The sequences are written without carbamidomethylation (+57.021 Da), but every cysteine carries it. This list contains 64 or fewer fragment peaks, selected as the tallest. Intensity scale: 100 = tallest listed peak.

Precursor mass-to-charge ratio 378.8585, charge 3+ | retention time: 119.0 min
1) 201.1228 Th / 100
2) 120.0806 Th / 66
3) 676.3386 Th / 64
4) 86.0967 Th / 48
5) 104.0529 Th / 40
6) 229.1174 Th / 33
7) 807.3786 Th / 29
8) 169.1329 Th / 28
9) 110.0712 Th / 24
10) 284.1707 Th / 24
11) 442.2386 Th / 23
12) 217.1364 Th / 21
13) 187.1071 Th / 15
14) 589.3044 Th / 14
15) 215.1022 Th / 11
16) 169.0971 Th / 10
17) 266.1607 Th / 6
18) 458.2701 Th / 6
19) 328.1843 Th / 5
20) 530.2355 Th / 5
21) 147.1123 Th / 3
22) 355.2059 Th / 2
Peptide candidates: {"VDLMSFSAHK": 0.99}
Mods: none | Molecular formula: C50H79N13O15S | Monoisotopic mass: 1133.5539 Da | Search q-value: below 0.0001 | Measured neutral mass: 1133.554 Da | Stretches of unproven order: V1-D2
Peaks accounted for:
1) 201.1228 Th / 100 = internal DL-28
2) 120.0806 Th / 66 = Imm-F
3) 676.3386 Th / 64 = y6
4) 86.0967 Th / 48 = Imm-L/I
5) 104.0529 Th / 40 = Imm-M
6) 229.1174 Th / 33 = internal DL
7) 807.3786 Th / 29 = y7
8) 169.1329 Th / 28 = n/a
9) 110.0712 Th / 24 = Imm-H
10) 284.1707 Th / 24 = y2
11) 442.2386 Th / 23 = y4
12) 217.1364 Th / 21 = n/a
13) 187.1071 Th / 15 = a2
14) 589.3044 Th / 14 = y5
15) 215.1022 Th / 11 = b2
16) 169.0971 Th / 10 = n/a
17) 266.1607 Th / 6 = y2-18
18) 458.2701 Th / 6 = n/a
19) 328.1843 Th / 5 = b3
20) 530.2355 Th / 5 = n/a
21) 147.1123 Th / 3 = y1
22) 355.2059 Th / 2 = y3

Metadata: Organism of origin: Pseudomonas putida KT2440. The sample: strain: PaW85 (KT2440 isogenic); material: whole cells; genotype: rluA deletion; medium: M9 glucose + casamino acids; time: mid-log phase. Cleavage enzyme: trypsin. Which instrument? LTQ Orbitrap XL.